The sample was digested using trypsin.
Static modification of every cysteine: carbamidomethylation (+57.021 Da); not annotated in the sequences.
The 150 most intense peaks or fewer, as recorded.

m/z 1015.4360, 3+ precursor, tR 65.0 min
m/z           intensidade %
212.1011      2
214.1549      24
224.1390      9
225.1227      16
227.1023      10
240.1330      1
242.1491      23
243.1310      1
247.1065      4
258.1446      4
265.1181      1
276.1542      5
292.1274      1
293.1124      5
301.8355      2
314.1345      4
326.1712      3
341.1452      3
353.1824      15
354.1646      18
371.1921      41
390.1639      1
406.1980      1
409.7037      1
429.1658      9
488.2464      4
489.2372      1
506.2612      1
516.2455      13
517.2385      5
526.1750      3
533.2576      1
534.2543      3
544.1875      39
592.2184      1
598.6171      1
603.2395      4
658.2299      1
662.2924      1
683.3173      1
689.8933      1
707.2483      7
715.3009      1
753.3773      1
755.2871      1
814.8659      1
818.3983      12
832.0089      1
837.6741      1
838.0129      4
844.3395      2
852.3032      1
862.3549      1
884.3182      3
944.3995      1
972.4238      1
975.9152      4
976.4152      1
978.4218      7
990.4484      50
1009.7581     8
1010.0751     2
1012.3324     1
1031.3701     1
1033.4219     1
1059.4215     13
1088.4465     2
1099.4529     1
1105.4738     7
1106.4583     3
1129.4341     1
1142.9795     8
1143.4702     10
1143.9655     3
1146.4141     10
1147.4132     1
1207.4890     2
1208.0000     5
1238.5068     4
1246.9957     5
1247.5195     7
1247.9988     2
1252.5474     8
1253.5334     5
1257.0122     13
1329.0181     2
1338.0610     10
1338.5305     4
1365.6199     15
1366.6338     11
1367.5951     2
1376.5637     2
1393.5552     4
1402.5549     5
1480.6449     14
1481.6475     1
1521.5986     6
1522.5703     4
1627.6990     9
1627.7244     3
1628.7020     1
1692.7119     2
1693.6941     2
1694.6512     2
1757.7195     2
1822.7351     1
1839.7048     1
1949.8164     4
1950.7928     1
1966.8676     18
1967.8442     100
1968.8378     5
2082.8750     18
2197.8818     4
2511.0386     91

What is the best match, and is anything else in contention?
QLEYPESDDPNEFDLFDGDREQEEK
Est. probability: 99%
Lower-ranked matches: n/a

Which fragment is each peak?
212.10: int. PN; 214.15: a2; 224.14: b2-H2O; 225.12: b2-NH3; 227.10: int. PE; 242.15: b2; 243.13: int. LE; 258.14: y2-H2O; 265.12: int. EY-CO; 276.15: y2; 293.11: int. EY; 314.13: int. PES; 341.15: int. PNE; 353.18: b3-H2O; 354.16: b3-NH3; 371.19: b3; 390.16: int. EYP; 406.20: int. LEY; 409.70: y6++; 506.26: a4; 516.25: b4-H2O; 517.24: b4-NH3; 533.26: y4; 534.25: b4; 544.19: int. PESDD; 603.24: int. PNEFD; 662.29: y5; 683.32: y11++; 818.40: y6; 944.40: b8-H2O; 972.42: y8-H2O; 975.92: y16-NH3++; 976.42: y16-NH3++ isotope; 990.45: y8; 1009.76: precursor-NH3+++; 1033.42: y17-NH3++; 1059.42: b9-H2O; 1088.45: y9-NH3; 1099.45: y18++; 1105.47: y9; 1142.98: y19++; 1207.49: y20++; 1247.00: y21-H2O++; 1247.52: b21-H2O++; 1252.55: y10; 1329.02: y22-NH3++; 1365.62: y11; 1366.63: y11 isotope; 1376.56: b23-NH3++; 1393.56: y23-NH3++; 1480.64: y12; 1481.65: y12 isotope; 1627.72: y13; 1949.82: y16-H2O; 1967.84: y16; 1968.84: y16 isotope; 2082.88: y17; 2197.88: y18; 2511.04: y21

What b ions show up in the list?
b2, b3 and b4.

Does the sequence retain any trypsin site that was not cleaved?
The chain stayed uncut after R20, which makes 1.

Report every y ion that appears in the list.
y2, y4, y5, y6, y8, y9, y10, y11, y12, y13, y16, y17, y18, y19, y20 and y21.

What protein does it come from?
Importin N-terminal domain-containing protein (SMACR_00993, A0A8S8ZHG6), residues 376 to 400.